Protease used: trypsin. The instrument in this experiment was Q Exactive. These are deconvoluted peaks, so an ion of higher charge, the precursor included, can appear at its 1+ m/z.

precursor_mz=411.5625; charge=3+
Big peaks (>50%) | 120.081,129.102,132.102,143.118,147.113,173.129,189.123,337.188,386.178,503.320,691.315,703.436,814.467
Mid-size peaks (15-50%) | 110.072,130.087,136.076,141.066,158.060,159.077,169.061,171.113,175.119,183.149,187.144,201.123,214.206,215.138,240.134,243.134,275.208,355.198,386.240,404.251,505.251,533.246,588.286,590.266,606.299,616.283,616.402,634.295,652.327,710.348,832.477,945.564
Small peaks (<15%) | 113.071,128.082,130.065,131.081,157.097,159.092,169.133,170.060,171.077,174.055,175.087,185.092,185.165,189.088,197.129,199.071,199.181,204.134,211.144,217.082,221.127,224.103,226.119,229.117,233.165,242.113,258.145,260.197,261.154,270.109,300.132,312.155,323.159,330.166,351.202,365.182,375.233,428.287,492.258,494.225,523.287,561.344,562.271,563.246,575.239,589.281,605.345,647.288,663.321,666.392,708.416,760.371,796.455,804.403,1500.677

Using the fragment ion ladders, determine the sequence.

For precursor m/z 411.5625 and charge 3+: neutral mass 1231.666 Da.

Series: y; read from: C-terminus; start: water plus a proton (19.018):
y1 147.113: +128.095 = K
y2 275.208: +128.095 = K
y3 404.251: +129.043 = E
y4 503.320: +99.069 = V
y5 616.402: +113.082 = L/I
y6 703.436: +87.034 = S
y7 832.477: +129.041 = E
y8 945.564: +113.087 = L/I
What remains between the final y ion and the whole peptide (MH+)? 287.11 = a mass that would fit T + W

Together the steps give (287.11 Da)LESLVEKK, with each open stretch written as its mass. L = Leu or Ile.

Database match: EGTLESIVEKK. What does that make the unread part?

The gap of 287.11 is EGT, calculated 287.112.
Calculated mass 1231.666 Da; observed 1231.666 Da.

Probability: 0.99
Peak annotations: 503.320 (y4) | 129.102 (y1-H2O) | 814.467 (y7-H2O) | 147.113 (y1) | 703.436 (y6) | 275.208 (y2) | 404.251 (y3) | 832.477 (y7) | 386.240 (y3-H2O) | 130.087 (y1-NH3) | 169.061 (b2-H2O) | 945.564 (y8) | 159.077 (a2) | 616.402 (y5) | 312.155 (int. LES-H2O) | 270.109 (b3-H2O) | 330.166 (int. LES)